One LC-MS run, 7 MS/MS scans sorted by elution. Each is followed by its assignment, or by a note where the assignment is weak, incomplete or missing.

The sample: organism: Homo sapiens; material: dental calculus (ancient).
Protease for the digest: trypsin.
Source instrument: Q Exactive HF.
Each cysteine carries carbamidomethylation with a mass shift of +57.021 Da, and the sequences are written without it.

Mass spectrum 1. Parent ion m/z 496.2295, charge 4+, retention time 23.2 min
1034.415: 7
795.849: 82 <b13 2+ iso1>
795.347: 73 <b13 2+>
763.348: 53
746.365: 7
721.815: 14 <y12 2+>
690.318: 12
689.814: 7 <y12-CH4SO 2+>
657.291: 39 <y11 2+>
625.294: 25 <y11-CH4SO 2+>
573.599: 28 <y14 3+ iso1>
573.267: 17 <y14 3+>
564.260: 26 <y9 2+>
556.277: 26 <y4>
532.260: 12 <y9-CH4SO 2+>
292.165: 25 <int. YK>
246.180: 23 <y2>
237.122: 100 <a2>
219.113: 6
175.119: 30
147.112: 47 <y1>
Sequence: TYKFEGEARDNDYM(ox)VK
Estimated confidence: secure, 99%
Cleavages seen: 8 of 15
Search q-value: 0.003
Neutral mass: 1980.889 Da

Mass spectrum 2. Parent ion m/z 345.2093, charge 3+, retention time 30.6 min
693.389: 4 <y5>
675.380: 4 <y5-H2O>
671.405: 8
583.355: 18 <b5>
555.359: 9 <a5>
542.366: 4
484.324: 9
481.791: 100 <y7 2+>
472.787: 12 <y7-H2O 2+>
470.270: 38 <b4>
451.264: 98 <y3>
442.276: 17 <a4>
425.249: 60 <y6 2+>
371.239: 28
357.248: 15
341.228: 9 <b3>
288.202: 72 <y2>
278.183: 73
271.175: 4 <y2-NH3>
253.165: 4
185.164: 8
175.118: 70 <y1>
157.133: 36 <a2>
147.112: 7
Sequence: ALREIYLR
Estimated confidence: secure, 99%
Cleavages seen: 7 of 7
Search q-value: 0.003
Neutral mass: 1032.606 Da

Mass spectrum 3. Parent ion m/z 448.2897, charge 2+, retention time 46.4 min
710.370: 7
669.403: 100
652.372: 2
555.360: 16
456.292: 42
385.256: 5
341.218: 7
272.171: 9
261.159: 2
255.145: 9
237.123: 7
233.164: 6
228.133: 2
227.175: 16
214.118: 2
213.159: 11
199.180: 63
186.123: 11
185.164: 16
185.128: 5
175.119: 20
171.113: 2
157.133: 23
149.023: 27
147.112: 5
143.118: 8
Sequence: not identified
Neutral mass: 894.565 Da

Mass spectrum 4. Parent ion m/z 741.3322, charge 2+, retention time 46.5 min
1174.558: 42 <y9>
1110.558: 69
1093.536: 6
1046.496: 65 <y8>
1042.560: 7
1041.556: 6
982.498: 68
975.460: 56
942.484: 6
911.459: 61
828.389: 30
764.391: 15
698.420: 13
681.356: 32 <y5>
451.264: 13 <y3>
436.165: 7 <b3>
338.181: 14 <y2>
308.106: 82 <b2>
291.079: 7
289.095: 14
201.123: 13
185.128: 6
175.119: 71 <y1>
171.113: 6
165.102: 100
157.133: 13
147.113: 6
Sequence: FCQSFMTELYR
Estimated confidence: probable, 95%
Cleavages seen: 6 of 10
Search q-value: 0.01
Neutral mass: 1480.650 Da

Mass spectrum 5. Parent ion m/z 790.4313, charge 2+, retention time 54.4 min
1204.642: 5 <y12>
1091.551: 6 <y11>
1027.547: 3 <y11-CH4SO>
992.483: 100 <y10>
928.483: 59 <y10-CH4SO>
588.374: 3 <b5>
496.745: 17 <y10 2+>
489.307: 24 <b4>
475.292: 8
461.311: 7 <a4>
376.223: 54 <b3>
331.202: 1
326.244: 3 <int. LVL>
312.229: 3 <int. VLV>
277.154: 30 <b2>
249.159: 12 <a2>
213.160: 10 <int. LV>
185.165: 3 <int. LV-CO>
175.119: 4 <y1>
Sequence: YLVLVPGGTM(ox)TGISR
Estimated confidence: probable, 85%
Cleavages seen: 5 of 14
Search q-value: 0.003
Neutral mass: 1578.848 Da

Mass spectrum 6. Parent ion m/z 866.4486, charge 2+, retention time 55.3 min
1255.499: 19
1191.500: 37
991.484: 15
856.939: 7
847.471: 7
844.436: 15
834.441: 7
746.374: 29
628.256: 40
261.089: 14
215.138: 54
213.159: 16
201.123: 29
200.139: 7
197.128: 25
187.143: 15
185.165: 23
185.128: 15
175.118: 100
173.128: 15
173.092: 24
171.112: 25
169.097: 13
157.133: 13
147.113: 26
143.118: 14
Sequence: no confident match
Neutral mass: 1730.883 Da

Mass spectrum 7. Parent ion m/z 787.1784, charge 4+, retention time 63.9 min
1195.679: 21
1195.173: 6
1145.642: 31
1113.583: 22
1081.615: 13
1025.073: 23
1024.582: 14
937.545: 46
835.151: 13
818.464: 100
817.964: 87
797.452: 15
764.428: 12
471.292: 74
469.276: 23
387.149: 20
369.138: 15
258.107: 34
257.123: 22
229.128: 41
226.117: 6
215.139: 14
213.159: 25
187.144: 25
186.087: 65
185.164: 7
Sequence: unknown
Neutral mass: 3144.684 Da